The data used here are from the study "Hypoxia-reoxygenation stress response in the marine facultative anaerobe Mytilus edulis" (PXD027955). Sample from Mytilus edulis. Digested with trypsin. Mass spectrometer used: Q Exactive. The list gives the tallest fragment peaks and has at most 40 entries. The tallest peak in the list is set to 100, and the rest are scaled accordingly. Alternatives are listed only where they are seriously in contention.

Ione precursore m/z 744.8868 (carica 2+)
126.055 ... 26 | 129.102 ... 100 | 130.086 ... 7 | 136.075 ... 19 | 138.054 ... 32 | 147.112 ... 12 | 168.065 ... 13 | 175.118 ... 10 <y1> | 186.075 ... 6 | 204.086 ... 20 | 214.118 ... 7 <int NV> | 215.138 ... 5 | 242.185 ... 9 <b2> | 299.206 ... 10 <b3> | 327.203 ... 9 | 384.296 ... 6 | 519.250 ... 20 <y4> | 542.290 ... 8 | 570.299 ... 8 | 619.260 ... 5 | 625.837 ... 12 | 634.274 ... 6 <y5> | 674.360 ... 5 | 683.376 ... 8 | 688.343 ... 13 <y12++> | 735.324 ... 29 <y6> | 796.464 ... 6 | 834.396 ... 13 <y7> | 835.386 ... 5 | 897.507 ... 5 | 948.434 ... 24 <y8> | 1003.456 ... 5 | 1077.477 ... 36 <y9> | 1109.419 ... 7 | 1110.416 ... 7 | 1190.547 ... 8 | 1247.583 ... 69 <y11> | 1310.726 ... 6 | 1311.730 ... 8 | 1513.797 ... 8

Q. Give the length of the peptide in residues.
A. Its length is 13 residues.

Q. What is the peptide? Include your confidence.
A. LKGIENVTDENTR
Assignment confidence: confident
Close rivals: -

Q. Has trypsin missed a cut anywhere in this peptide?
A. 1: after K2.